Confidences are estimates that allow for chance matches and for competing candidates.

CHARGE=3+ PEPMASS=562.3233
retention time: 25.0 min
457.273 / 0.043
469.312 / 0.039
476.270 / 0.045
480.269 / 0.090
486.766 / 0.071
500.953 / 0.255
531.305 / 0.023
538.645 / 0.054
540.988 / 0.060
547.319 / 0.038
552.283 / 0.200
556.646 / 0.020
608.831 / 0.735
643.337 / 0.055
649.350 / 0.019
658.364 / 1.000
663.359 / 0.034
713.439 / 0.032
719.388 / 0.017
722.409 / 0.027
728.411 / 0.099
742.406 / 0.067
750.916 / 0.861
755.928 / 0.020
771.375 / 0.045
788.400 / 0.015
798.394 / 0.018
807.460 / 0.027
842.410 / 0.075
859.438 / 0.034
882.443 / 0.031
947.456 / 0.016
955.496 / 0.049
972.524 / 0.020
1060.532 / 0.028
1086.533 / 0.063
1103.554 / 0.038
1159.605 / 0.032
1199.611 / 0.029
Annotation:
531.305	y4
788.400	y6 +QE
859.438	y7 +A
972.524	y8 +L
486.766	y8 2+
1103.554	y9 +M
552.283	y9 2+
608.831	y10 2+ +I
658.364	y11 2+ +V
750.916	y12 2+ +K[Carbamidomethyl]
500.953	y12 3+
807.460	y13 2+ +I
538.645	y13 3+
469.312	b4
713.439	b6 +IM
755.928	b13 2+
771.375	y6-NH3
842.410	y7-NH3
955.496	y8-NH3
1086.533	y9-NH3
1199.611	y10-NH3
649.350	y11-H2O 2+
742.406	y12-NH3 2+
556.646	prec-NH3 3+
Match: AIK[Carbamidomethyl]VIMLAQEEARR
Estimated confidence: 70%

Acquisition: Derived from Arabidopsis thaliana. Proteins were subjected to digestion with trypsin. Tandem mass spectra were obtained on Q Exactive.